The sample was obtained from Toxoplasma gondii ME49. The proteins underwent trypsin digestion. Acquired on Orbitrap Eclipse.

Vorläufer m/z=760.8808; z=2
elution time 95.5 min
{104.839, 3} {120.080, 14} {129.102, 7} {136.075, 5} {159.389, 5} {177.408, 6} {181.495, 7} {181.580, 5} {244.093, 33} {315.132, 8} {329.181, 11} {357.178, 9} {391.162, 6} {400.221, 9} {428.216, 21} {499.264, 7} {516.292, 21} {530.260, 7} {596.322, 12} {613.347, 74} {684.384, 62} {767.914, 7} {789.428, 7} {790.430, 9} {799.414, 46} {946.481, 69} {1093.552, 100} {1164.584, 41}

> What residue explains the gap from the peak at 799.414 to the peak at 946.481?
The two peaks differ by 147.067; this matches phenylalanine (F), residue mass 147.068.

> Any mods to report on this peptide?
No modifications to list.

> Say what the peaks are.
imm. F = 120.080, b3 = 244.093, a4 = 329.181, b4 = 357.178, a5 = 400.221, b5 = 428.216, y4-17 = 499.264, y4 = 516.292, y5-17 = 596.322, y5 = 613.347, y6 = 684.384, y7 = 799.414, y8 = 946.481, y9 = 1093.552, y10 = 1164.584

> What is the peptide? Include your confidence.
AGDLAFFDAPPPFR
Posterior probability: 0.99

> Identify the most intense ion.
That peak, m/z 1093.552, is y9: the last 9 residues (FFDAPPPFR), charge 1+.

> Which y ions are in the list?
y4, y5, y6, y7, y8, y9 and y10.

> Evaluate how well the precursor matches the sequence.
m/z calculated: 760.8803. Resulting error: +0.7 ppm.